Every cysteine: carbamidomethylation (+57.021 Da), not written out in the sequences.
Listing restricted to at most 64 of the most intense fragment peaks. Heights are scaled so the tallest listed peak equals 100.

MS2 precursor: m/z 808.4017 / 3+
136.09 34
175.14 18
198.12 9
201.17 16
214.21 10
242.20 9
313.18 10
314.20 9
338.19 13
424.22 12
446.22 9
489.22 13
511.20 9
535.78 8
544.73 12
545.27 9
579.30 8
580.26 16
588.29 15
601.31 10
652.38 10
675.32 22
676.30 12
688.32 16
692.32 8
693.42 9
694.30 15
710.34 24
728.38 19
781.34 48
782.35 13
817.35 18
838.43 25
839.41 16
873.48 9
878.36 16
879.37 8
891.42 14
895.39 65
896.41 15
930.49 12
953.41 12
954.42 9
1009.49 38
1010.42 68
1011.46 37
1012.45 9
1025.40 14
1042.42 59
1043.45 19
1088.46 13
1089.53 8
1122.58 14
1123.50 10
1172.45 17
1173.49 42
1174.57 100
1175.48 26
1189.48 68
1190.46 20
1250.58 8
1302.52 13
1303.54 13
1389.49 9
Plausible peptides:
1. KPSPLEELDIQYGDYSVWQR: very high
Mods: none
Calculated mass: 2422.1805 Da
Cleavages seen: 13 of 19
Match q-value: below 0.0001
Protein: AMP-dependent synthetase and ligase (Tery_3820, Q10Y10)
Residues: 234-253
Protein's organism: Trichodesmium erythraeum
Order not fixed by the main ion series: K1-S3, P4-E6, L8-D9, W18-Q19
Assignments: {"1010.42": "y8", "781.34": "b7", "1173.49": "y9", "1009.49": "b9", "1011.46": "y8 M+1", "136.09": "imm(Y)", "838.43": "y6", "675.32": "y5", "175.14": "y1", "839.41": "y6 M+1", "588.29": "y4", "1122.58": "b10", "489.22": "y3", "782.35": "b7 M+1", "338.19": "y5^2+", "953.41": "y7", "676.30": "y5 M+1", "313.18": "b3", "1123.50": "b10 M+1", "652.38": "b6", "198.12": "a2", "954.42": "y7 M+1", "1250.58": "b11"}

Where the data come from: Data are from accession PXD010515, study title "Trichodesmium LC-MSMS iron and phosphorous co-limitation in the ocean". The sample was obtained from Trichodesmium erythraeum IMS101. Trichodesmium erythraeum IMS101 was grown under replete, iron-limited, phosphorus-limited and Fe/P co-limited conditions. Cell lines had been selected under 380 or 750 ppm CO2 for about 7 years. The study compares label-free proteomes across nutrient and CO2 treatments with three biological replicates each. Sample conditions: strain: IMS101. Enzyme used for proteolysis: trypsin. Data were collected on Orbitrap Fusion. Expect fragment mass errors of up to 0.5 m/z.